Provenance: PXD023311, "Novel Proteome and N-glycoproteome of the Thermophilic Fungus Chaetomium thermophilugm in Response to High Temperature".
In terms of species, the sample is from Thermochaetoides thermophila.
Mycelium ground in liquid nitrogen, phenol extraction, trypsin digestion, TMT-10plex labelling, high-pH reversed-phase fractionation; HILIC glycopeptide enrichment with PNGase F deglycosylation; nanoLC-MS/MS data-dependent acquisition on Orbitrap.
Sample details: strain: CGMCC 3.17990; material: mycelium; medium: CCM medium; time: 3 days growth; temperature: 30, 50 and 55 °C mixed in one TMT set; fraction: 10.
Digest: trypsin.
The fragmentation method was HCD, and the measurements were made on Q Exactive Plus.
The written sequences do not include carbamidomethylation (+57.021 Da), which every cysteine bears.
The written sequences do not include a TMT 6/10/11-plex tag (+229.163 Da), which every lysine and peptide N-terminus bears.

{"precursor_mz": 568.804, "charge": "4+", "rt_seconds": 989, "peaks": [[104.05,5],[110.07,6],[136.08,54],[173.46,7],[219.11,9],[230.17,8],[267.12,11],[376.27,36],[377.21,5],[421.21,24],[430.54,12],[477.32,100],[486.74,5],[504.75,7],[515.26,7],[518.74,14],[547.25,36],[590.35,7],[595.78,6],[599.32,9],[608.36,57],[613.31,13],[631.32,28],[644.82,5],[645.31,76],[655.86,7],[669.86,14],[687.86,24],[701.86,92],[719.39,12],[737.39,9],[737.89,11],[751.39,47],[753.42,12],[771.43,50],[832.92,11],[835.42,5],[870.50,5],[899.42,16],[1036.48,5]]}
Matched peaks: y1 +K 376.27 | y2 +T 477.32 | y3 +M 608.36 | y4 +Y 771.43 | y5 +V 870.50 | y8++ +PVL 590.35 | b7 899.42 | b8 +H 1036.48 | b8++ 518.74 | b9++ +G 547.25 | b10++ +P 595.78 | b11++ +V 645.31 | b11+++ 430.54 | b12++ +L 701.86 | b13++ +V 751.39 | b14++ +Y 832.92 | y4-H2O 753.42 | y4-H2O++ 377.21 | b7-CH4SO 835.42 | imm(M) 104.05 | imm(H) 110.07 | imm(Y) 136.08 | intact tag 230.17
Candidates, best first:
#1 EAM(+15.99)GGAHHGPVLVYMTK: very strong
Elemental formula: C95[13C]8H164N24[15N]2O27S2
Theoretical neutral mass: 2271.1910 Da
Explained intensity: 77%
Source protein: lytic cellulose monooxygenase (C4-dehydrogenating) (CTHT_0022130, G0S408)
Protein positions: 92-108